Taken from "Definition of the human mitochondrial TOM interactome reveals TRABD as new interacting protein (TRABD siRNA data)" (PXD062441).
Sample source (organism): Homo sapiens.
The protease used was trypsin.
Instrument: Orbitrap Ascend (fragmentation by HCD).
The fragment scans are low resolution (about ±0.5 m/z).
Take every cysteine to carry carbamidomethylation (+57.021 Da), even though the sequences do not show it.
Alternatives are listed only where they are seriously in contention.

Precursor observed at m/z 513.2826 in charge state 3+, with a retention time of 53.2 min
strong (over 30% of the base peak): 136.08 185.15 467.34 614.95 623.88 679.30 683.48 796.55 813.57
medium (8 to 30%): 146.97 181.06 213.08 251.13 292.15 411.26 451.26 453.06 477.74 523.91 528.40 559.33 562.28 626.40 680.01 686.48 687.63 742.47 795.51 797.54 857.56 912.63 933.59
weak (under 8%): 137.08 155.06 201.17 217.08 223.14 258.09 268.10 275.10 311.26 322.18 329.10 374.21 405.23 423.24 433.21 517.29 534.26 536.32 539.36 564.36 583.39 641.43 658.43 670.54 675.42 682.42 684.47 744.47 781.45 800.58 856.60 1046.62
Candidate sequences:
1) YQEALHLGSQLLR(+10.01) 0.99
Molecular formula: C62[13C]6H110N16[15N]4O20
Monoisotopic mass: 1536.8288 Da
Precursor error: -1.8 ppm
Matched intensity: 53%
Source protein: 26S proteasome non-ATPase regulatory subunit 11 (PSMD11, O00231)
Species: Homo sapiens
Neutral mass: 1536.826 Da
Matched peaks: Y immonium at 136.08, y1 at 185.15, b2-NH3 at 275.10, b2 at 292.15, y3 at 411.26, y8^2 at 467.34, y9^2 at 523.91, y4 at 539.36, y10^2 at 559.33, b10^2 at 564.36, y11-H2O^2 at 614.95, y11^2 at 623.88, y5 at 626.40, y6 at 683.48, y6 13C at 684.47, b6 at 742.47, y7 at 796.55, y7 13C at 797.54, b8 at 912.63, y8 at 933.59, y9 at 1046.62